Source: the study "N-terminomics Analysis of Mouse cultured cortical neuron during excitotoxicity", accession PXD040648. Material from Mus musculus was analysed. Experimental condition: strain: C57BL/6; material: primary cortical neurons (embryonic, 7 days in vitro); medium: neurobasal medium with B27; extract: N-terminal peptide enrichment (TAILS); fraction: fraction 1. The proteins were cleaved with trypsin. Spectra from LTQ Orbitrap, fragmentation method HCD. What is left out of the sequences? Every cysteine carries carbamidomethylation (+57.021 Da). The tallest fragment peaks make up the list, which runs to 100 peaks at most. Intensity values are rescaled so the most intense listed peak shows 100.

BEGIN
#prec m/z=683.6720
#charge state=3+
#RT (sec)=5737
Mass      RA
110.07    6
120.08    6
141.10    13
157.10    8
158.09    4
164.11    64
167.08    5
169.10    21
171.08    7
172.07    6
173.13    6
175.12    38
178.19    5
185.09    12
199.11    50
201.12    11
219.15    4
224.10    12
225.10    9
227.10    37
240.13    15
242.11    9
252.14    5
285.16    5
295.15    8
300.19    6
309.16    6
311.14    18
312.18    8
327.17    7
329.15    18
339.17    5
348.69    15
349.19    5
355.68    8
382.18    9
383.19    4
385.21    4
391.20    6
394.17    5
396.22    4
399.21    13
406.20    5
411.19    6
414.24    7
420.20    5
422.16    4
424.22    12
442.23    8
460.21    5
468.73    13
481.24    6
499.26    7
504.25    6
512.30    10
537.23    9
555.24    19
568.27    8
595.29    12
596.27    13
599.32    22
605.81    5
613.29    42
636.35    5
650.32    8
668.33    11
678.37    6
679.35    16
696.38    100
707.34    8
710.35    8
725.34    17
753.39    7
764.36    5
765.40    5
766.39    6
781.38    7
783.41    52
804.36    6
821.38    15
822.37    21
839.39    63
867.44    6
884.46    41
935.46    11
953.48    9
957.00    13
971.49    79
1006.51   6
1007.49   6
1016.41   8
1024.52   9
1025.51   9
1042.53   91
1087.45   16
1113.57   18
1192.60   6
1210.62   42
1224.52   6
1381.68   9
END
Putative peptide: PEPSGSIGNPAASTSPSLSHR (99%)
Modifications: none
Precursor error: +0.9 ppm
Bonds covered: 16 of 20
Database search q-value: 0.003
Protein match: Microtubule-associated protein 1B (Map1b, P14873)
Organism: Mus musculus
Neutral mass: 2047.994 Da
Specificity: one end was not made by the enzyme
Annotated peaks:
H immonium 110.07
internal-PA-CO 141.10
internal-PS-CO 157.10
y1-NH3 158.09
internal-PS-H2O 167.08
internal-PA 169.10
internal-GN 172.07
internal-SI-CO 173.13
y1 175.12
internal-PS 185.09
a2 199.11
internal-SI 201.12
internal-PSG-H2O 224.10
internal-SH 225.10
b2 227.10
internal-PAA 240.13
internal-PSG 242.11
internal-IGN 285.16
y2-NH3 295.15
y2 312.18
internal-PAAS 327.17
internal-PSGS 329.15
y6 2+ 348.69
y3-NH3 382.18
internal-SPSL 385.21
y3 399.21
internal-PSGSI 442.23
y4 512.30
b6-H2O 537.23
b6 555.24
y5 599.32
y12 2+ 605.81
b7-H2O 650.32
b7 668.33
y6-H2O 678.37
y6-NH3 679.35
y6 696.38
b8-H2O 707.34
b8 725.34
y7-H2O 765.40
y7-NH3 766.39
y7 783.41
b9-H2O 821.38
b9-NH3 822.37
b9 839.39
y8-NH3 867.44
y8 884.46
y9-H2O 953.48
y9 971.49
b11 1007.49
y10-H2O 1024.52
y10-NH3 1025.51
y10 1042.53
y11 1113.57
y12-H2O 1192.60
y12 1210.62
y14 1381.68